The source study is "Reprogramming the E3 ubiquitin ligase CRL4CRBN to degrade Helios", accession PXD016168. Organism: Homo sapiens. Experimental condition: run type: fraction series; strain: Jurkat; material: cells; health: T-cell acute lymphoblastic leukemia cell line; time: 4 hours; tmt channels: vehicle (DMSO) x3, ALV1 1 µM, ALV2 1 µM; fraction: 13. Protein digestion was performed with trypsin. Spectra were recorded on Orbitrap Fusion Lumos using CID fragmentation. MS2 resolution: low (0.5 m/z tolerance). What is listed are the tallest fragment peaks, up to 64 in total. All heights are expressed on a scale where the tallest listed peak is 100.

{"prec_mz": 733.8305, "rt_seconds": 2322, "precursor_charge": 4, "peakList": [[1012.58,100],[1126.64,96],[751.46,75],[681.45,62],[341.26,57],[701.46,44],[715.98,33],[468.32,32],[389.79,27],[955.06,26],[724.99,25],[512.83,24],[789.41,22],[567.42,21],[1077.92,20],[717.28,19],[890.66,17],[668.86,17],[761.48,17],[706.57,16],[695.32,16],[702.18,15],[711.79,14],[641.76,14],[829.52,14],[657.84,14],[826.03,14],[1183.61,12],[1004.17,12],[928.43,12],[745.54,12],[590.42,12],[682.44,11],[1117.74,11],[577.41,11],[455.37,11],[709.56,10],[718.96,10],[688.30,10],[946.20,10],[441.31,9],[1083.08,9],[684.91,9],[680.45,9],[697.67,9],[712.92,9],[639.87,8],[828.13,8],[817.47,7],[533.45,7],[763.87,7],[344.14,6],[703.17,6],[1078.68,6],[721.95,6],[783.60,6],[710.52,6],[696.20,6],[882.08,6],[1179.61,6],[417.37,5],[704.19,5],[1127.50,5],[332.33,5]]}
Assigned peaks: {"y7+": 829.52, "y8+ +V": 928.43, "y9++ +H": 533.45, "y10+ +N": 1179.61, "y10++": 590.42, "y11++ +V": 639.87, "y14++ +ENE": 826.03, "y15++ +E": 890.66, "y16++ +E": 955.06, "y17++ +D": 1012.58, "y18++ +M": 1077.92, "y19++ +P": 1126.64, "y19+++": 751.46, "y20++ +N": 1183.61, "b2+ +[TMT6plex]-TH": 468.32, "b3+ +V": 567.42, "b4+ +N": 681.45, "b4++": 341.26, "b5++ +P": 389.79, "b6++ +M": 455.37, "b7++ +D": 512.83, "b8++ +E": 577.41, "b9++ +E": 641.76, "b10++ +E": 706.57, "b12++ +NE": 828.13, "b16+++": 702.18, "y13++ or b5-NH3+": 761.48, "b4+ 13C": 682.44}
Call: [TMT6plex]-THVNPMDEEENEVNHVNGEQEN[Ammonia-loss]R
Probability correct: 35%
Close rivals: [TMT6plex]-THVNPMDEEENEVNHVN[Ammonia-loss]GEQENR, 20%; [TMT6plex]-THVNPMDEEENEVNHVNGEQ[Ammonia-loss]ENR, 15%; something else, 30%